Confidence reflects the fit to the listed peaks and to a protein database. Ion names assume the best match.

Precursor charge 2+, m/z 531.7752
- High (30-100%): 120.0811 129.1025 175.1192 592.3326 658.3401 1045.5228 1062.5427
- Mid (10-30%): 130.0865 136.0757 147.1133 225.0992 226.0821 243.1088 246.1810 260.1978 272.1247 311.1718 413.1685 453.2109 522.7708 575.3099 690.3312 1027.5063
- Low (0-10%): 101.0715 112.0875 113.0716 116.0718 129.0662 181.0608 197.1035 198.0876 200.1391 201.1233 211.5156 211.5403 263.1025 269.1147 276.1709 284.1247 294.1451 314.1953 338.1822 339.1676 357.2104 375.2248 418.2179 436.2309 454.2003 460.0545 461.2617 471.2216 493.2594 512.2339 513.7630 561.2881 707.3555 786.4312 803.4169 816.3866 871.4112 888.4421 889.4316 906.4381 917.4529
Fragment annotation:
* 101.0715 = a1
* 112.0875 = Imm-R-NH3
* 120.0811 = Imm-F
* 175.1192 = y1
* 225.0992 = b2-H2O
* 226.0821 = b2-NH3
* 243.1088 = b2
* 314.1953 = y2-NH3
* 338.1822 = b3-H2O
* 339.1676 = b3-NH3
* 418.2179 = int(NFR)
* 453.2109 = b4-H2O
* 454.2003 = b4-NH3
* 461.2617 = y3-NH3
* 471.2216 = b4
* 522.7708 = parent-H2O++
* 575.3099 = y4-NH3
* 592.3326 = y4
* 690.3312 = y5-NH3
* 707.3555 = y5
* 803.4169 = y6-NH3
* 871.4112 = b7-NH3
* 888.4421 = b7
* 917.4529 = y7-NH3
* 1062.5427 = parent
Likeliest peptide: QNIDNFRR
How sure: 0.99
PTMs: none; Elemental formula: C44H71N17O14; Monoisotopic mass: 1061.5366 Da; Explained intensity: 48%; Backbone bonds with an ion: 4 of 7; From protein: Leucine--tRNA ligase (leuS, P36430); Protein positions: 102-109

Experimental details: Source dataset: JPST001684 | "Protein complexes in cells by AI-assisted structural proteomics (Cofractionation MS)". The sample comes from Bacillus subtilis subsp. subtilis str. 168. Recorded for this sample: strain: 168. The peptides result from digestion with trypsin. The peptides were measured on Q Exactive.